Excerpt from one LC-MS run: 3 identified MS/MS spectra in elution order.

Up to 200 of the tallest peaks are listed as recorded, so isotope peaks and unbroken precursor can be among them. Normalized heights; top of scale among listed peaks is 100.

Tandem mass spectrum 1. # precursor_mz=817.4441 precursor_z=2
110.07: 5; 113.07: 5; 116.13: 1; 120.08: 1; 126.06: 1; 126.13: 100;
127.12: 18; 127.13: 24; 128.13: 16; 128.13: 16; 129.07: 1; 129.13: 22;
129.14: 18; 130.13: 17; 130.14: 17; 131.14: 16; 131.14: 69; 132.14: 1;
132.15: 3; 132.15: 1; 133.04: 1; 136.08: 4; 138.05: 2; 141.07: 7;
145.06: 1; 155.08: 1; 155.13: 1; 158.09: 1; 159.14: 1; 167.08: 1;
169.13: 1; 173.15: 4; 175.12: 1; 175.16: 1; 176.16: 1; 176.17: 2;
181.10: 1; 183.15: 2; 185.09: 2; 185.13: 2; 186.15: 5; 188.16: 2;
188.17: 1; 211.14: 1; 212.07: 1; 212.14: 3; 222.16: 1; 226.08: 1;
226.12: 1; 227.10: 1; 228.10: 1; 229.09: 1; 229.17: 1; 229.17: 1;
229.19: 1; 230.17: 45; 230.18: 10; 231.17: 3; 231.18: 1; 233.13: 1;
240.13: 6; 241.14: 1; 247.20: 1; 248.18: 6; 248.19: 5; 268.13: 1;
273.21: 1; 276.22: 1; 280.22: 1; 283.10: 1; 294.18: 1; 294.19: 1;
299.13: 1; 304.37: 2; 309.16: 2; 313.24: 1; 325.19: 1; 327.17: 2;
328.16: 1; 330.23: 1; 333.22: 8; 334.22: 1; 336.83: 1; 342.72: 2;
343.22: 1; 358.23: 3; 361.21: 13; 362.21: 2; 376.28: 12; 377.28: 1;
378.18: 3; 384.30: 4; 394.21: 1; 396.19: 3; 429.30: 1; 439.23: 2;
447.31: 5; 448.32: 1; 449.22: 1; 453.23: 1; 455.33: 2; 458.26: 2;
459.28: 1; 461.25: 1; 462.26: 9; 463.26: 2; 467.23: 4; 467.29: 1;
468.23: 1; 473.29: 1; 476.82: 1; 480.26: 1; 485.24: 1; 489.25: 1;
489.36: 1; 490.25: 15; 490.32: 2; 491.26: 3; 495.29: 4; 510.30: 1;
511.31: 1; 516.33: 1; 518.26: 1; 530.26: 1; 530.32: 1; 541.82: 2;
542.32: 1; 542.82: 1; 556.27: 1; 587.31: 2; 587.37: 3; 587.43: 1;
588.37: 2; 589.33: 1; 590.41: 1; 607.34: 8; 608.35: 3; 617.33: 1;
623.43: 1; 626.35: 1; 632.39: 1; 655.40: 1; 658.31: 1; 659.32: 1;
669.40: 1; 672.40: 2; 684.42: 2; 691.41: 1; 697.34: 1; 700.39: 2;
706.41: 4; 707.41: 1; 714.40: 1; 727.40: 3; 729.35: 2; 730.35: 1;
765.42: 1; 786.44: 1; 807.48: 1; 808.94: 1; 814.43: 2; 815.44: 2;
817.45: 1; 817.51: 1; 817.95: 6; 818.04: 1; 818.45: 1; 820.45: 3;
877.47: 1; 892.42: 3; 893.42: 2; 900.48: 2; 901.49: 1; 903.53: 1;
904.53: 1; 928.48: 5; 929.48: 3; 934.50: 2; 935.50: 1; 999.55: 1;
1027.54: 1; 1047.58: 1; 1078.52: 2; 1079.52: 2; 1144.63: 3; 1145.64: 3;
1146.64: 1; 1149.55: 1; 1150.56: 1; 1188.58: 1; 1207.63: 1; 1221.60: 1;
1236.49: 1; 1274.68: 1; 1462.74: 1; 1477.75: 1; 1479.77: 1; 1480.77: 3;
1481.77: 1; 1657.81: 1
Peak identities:
376.28,y1 +K[+229.1629]
447.31,y2 +A
607.34,y3 +C[+57.0215]
706.41,y4 +V
820.45,y5 +N
934.50,y6 +N
1047.58,y7 +L
1144.63,y8 +P
361.21,b1 +[+229.1629]-M
490.25,b2 +E
587.31,b3 +P
700.39,b4 +L
814.43,b5 +N
928.48,b6 +N
1027.54,b7 +V
429.30,y2-18
589.33,y3-18
333.22,a1
462.26,a2
672.40,a4
786.44,a5
900.48,a6
999.55,a7
808.94,precursor-17^2
817.45,precursor^2
325.19,internal-PLN
328.16,internal-NNV
439.23,internal-PLNN
133.04,C(cam) immonium
230.17,tag ion
126.13,reporter ion
127.12,reporter ion
127.13,reporter ion
128.13,reporter ion
128.13,reporter ion
129.13,reporter ion
129.14,reporter ion
130.13,reporter ion
130.14,reporter ion
131.14,reporter ion
131.14,reporter ion
132.14,reporter ion+i
132.15,reporter ion+i
231.17,tag ion+i
334.22,a1+i
362.21,b1+i
377.28,y1+i
448.32,y2+i
463.26,a2+i
491.26,b2+i
608.35,y3+i
707.41,y4+i
815.44,b5+i
901.49,a6+i
929.48,b6+i
935.50,y6+i
1145.64,y8+i
1146.64,y8+2i
Sequence: [+229.1629]-MEPLNNVC[+57.0215]AK[+229.1629] 0.99

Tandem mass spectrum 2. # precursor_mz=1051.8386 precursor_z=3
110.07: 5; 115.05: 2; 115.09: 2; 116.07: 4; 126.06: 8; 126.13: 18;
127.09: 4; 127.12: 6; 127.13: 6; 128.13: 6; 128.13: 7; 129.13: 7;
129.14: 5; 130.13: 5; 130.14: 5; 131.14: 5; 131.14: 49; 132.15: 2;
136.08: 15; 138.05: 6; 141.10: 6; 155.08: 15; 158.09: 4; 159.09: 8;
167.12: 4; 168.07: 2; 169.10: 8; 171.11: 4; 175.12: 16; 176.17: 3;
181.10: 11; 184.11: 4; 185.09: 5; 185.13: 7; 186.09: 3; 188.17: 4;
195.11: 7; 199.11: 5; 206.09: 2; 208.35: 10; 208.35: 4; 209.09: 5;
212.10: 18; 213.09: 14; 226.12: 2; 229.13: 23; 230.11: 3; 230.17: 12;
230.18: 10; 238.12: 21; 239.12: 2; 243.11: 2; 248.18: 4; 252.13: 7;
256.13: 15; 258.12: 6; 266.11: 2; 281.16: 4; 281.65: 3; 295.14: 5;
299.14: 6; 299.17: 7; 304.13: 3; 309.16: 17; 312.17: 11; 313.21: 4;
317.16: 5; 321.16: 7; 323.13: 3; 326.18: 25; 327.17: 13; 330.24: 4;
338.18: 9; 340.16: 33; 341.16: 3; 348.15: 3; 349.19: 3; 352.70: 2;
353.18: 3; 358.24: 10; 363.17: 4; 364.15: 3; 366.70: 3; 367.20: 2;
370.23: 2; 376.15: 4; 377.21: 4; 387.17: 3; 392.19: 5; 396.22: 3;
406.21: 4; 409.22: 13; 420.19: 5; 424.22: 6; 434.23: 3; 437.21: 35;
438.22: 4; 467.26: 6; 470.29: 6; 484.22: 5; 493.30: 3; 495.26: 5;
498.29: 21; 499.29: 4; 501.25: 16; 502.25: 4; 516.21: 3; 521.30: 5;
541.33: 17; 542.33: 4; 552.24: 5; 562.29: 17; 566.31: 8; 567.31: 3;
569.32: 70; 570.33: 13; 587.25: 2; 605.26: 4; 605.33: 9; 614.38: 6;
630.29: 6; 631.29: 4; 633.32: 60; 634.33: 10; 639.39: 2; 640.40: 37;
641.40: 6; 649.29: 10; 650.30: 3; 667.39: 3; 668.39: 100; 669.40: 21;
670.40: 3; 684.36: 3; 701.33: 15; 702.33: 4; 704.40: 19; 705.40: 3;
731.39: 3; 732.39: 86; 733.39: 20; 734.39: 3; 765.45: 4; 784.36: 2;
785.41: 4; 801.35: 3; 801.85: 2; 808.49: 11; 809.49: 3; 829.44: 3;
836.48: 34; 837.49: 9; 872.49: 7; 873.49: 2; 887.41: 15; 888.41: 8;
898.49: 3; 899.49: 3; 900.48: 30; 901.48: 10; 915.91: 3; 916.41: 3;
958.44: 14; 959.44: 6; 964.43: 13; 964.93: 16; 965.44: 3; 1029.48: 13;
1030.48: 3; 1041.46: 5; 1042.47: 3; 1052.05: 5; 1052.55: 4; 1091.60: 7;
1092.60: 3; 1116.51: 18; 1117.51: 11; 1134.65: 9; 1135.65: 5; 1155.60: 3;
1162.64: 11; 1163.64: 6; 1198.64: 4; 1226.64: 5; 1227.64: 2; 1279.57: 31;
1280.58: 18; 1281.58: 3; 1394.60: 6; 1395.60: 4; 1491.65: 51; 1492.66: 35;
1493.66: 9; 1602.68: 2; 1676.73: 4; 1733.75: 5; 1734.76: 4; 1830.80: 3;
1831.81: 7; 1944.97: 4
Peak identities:
175.12,y1 +R
338.18,y2 +Y
501.25,y3 +Y
630.29,y4 +E
701.33,y5 +A
887.41,y6 +W
958.44,y7 +A
1029.48,y8 +A
1116.51,y9 +S
1279.57,y10 +Y
1394.60,y11 +D
1491.65,y12 +P
1676.73,y14 +GQ
1733.75,y15 +G
1830.80,y16 +P
915.91,y16^2
964.43,y17^2 +P
377.21,b1 +[+229.1629]-M[+15.9949]
434.23,b2 +G
562.29,b3 +Q
633.32,b4 +A
732.39,b5 +V
829.44,b6 +P
900.48,b7 +A
1155.60,b10 +PTG
1226.64,b11 +A
158.09,y1-17
321.16,y2-17
484.22,y3-17
1602.68,y13-17
801.35,y13-18^2
370.23,b2-64
498.29,b3-64
569.32,b4-64
668.39,b5-64
765.45,b6-64
836.48,b7-64
1091.60,b10-64
1162.64,b11-64
605.33,a4
704.40,a5
872.49,a7
1198.64,a11
212.10,internal-PGG
226.12,internal-GAP
230.11,internal-TGA
238.12,internal-PTG-18
243.11,internal-GGQ
252.13,internal-PPG
256.13,internal-PTG
299.17,internal-QAV
309.16,internal-PPGG
327.17,internal-APTG
340.16,internal-PGGQ
364.15,internal-AEY
367.20,internal-PAPT
376.15,internal-PDY
387.17,internal-WAE
396.22,internal-QAVP
424.22,internal-PAPTG
437.21,internal-PPGGQ
495.26,internal-PAPTGA
552.24,internal-PGGQPD
605.26,internal-PDYSAA
136.08,Y immonium
159.09,W immonium
230.17,tag ion
126.13,reporter ion
127.12,reporter ion
127.13,reporter ion
128.13,reporter ion
128.13,reporter ion
129.13,reporter ion
129.14,reporter ion
130.13,reporter ion
130.14,reporter ion
131.14,reporter ion
131.14,reporter ion
132.15,reporter ion+i
239.12,internal-PTG-18+i
341.16,internal-PGGQ+i
438.22,internal-PPGGQ+i
499.29,b3-64+i
502.25,y3+i
570.33,b4-64+i
631.29,y4+i
634.33,b4+i
669.40,b5-64+i
670.40,b5-64+2i
702.33,y5+i
705.40,a5+i
733.39,b5+i
734.39,b5+2i
801.85,y13-18^2+i
837.49,b7-64+i
873.49,a7+i
888.41,y6+i
901.48,b7+i
916.41,y16^2+i
959.44,y7+i
964.93,y17^2+i
965.44,y17^2+2i
1030.48,y8+i
1092.60,b10-64+i
1117.51,y9+i
1163.64,b11-64+i
1227.64,b11+i
1280.58,y10+i
1281.58,y10+2i
1395.60,y11+i
1492.66,y12+i
1493.66,y12+2i
1734.76,y15+i
1831.81,y16+i
Sequence: [+229.1629]-M[+15.9949]GQAVPAPTGAPPGGQPDYSAAWAEYYR 0.99

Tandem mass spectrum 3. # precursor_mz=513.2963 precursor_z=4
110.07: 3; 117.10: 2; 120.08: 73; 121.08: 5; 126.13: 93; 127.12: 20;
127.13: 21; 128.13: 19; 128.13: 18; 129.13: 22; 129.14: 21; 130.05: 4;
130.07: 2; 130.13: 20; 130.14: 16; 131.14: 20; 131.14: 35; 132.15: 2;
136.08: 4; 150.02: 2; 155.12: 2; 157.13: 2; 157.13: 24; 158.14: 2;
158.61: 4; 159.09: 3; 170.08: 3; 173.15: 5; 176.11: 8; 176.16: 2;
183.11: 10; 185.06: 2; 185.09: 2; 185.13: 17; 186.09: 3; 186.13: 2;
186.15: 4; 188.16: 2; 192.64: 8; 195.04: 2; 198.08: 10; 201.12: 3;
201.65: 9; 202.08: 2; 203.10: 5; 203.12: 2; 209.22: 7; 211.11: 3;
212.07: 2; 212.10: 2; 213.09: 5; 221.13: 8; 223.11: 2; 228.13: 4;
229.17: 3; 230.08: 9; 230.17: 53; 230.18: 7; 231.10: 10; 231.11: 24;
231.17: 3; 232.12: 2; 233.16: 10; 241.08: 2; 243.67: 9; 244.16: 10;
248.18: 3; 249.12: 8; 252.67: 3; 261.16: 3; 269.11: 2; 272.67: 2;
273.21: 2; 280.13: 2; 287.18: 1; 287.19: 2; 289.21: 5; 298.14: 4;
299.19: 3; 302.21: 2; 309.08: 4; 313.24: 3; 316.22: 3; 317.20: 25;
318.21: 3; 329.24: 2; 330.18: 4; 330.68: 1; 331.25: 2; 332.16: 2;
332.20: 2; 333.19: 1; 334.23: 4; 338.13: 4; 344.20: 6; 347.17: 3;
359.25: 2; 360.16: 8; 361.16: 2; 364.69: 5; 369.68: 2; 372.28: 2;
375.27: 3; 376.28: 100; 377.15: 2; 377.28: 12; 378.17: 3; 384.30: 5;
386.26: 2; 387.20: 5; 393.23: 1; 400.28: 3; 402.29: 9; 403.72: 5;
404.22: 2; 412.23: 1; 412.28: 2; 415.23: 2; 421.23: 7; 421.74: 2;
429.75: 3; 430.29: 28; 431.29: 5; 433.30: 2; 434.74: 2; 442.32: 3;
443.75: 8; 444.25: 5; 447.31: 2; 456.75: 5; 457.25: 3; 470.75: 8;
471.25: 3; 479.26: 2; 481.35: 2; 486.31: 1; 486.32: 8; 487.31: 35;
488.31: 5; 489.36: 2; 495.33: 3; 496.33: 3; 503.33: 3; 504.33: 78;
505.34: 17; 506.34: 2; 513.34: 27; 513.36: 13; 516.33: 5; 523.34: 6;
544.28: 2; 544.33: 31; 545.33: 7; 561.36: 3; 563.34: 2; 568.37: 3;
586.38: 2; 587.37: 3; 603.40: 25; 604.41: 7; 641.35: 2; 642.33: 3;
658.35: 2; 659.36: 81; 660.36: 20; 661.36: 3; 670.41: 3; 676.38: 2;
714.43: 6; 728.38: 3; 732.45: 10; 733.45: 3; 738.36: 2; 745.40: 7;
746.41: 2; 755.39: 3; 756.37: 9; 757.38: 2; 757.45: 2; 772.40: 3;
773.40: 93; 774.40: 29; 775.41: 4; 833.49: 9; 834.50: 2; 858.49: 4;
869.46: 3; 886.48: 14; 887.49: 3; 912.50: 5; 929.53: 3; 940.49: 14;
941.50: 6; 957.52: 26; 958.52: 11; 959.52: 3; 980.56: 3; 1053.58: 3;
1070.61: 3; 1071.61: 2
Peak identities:
376.28,y1 +K[+229.1629]
504.33,y2 +Q
252.67,y2^2
603.40,y3 +V
302.21,y3^2
732.45,y4 +E
833.49,y5 +T
980.56,y6 +F
317.20,b1 +[+229.1629]-S
430.29,b2 +I
544.33,b3 +N
659.36,b4 +D
773.40,b5 +N
886.48,b6 +I
957.52,b7 +A
1070.61,b8 +I
359.25,y1-17
486.32,y2-18
487.31,y2-17
244.16,y2-17^2
586.38,y3-17
714.43,y4-18
745.40,y11-17^2
858.49,y13-18^2
412.28,b2-18
641.35,b4-18
642.33,b4-17
755.39,b5-18
756.37,b5-17
869.46,b6-17
940.49,b7-17
1053.58,b8-17
289.21,a1
402.29,a2
516.33,a3
929.53,a7
157.13,internal-IA-28
185.13,internal-IA
202.08,internal-ND-28
203.10,internal-TE-28
213.09,internal-TE-18
221.13,internal-FT-28
228.13,internal-IN
230.08,internal-ND
231.10,internal-TE
231.11,internal-FT-18
233.16,internal-IF-28
249.12,internal-FT
261.16,internal-IF
332.20,internal-AIF
360.16,internal-FTE-18
378.17,internal-FTE
120.08,F immonium
230.17,tag ion
126.13,reporter ion
127.12,reporter ion
127.13,reporter ion
128.13,reporter ion
128.13,reporter ion
129.13,reporter ion
129.14,reporter ion
130.13,reporter ion
130.14,reporter ion
131.14,reporter ion
131.14,reporter ion
121.08,F immonium+i
132.15,reporter ion+i
158.14,internal-IA-28+i
186.13,internal-IA+i
232.12,internal-FT-18+i
318.21,b1+i
361.16,internal-FTE-18+i
377.28,y1+i
431.29,b2+i
488.31,y2-17+i
505.34,y2+i
506.34,y2+2i
545.33,b3+i
604.41,y3+i
660.36,b4+i
661.36,b4+2i
733.45,y4+i
757.38,b5-17+i
774.40,b5+i
775.41,b5+2i
834.50,y5+i
887.49,b6+i
941.50,b7-17+i
958.52,b7+i
959.52,b7+2i
1071.61,b8+i
Sequence: [+229.1629]-SINDNIAIFTEVQK[+229.1629] 0.99

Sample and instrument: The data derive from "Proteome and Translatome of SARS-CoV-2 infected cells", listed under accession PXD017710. Source species: Homo sapiens. Human cells were infected with SARS-CoV-2 and their proteome and translatome were profiled at 2, 6, 10 and 24 hours after infection. Samples were multiplexed with TMT labelling, with a bridge channel of control sample, and the pooled multiplex was fractionated by high-pH reversed-phase chromatography. Sample details: run type: fraction series; material: cells; fraction: 5. enzyme=trypsin. Instrument and fragmentation method: Q Exactive HF, HCD.